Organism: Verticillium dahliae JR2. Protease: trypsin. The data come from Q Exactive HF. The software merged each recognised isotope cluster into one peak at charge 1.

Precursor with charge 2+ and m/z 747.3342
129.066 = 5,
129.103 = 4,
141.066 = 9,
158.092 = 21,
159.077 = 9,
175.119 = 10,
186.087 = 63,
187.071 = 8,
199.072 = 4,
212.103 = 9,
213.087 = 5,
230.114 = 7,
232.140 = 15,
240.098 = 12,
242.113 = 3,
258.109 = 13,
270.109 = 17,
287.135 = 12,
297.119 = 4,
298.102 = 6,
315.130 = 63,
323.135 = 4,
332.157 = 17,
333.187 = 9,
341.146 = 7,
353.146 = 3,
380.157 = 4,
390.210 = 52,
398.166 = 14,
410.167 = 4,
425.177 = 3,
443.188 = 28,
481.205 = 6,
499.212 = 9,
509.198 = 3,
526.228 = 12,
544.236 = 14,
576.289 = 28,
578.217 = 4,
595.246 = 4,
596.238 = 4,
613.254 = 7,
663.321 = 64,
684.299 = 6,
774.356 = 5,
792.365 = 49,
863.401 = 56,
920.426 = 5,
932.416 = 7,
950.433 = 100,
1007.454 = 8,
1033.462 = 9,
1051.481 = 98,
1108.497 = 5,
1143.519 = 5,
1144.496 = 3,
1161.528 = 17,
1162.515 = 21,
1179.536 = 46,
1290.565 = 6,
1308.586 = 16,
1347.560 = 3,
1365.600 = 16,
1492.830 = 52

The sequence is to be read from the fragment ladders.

With m/z 747.3342 and charge 2+, the precursor has a neutral mass of 1492.654 Da.

The y ions, taken from the C-terminus, build up from water plus a proton (19.018):
y1 175.119: +156.101 = R
y2 232.140: +57.021 = G
y3 333.187: +101.047 = T
y4 390.210: +57.023 = G
y5 576.289: +186.079 = W
y6 663.321: +87.032 = S
y7 792.365: +129.044 = E
y8 863.401: +71.036 = A
y9 950.433: +87.032 = S
y10 1051.481: +101.048 = T
y11 1179.536: +128.055 = Q
y12 1308.586: +129.050 = E
y13 1365.600: +57.014 = G
Mass difference, last y ion to MH+: 128.06 = A with the terminal +57.02

The b ions, taken from the N-terminus, build up from a proton (1.007):
b1 129.066: +128.059 = A with the terminal +57.02
b2 186.087: +57.021 = G
b3 315.130: +129.043 = E
b4 443.188: +128.058 = Q
b5 544.236: +101.048 = T

The assignment is (cam)-AGEQTSAESWGTGR, and calculation gives its mass as 1492.654 Da.

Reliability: probable, 90%
Fragment ions:
ion	m/z
y1	175.119
y2	232.140
y3	333.187
y4	390.210
y5	576.289
y6	663.321
y7	792.365
y8	863.401
y9	950.433
y10	1051.481
y11	1179.536
y12	1308.586
y13	1365.600
b1	129.066
b2	186.087
b3	315.130
b4	443.188
b5	544.236
y7-H2O	774.356
y9-H2O	932.416
y10-H2O	1033.462
y11-H2O	1161.528
y11-NH3	1162.515
y12-H2O	1290.565
b3-H2O	297.119
b4-H2O	425.177
b5-H2O	526.228
b6-H2O	613.254
b7-H2O	684.299
a2	158.092
a3	287.135
internal SA-H2O	141.066
internal SA	159.077
internal GE	187.071
internal QT-H2O	212.103
internal QT	230.114
internal EQ-H2O	240.098
internal EQ	258.109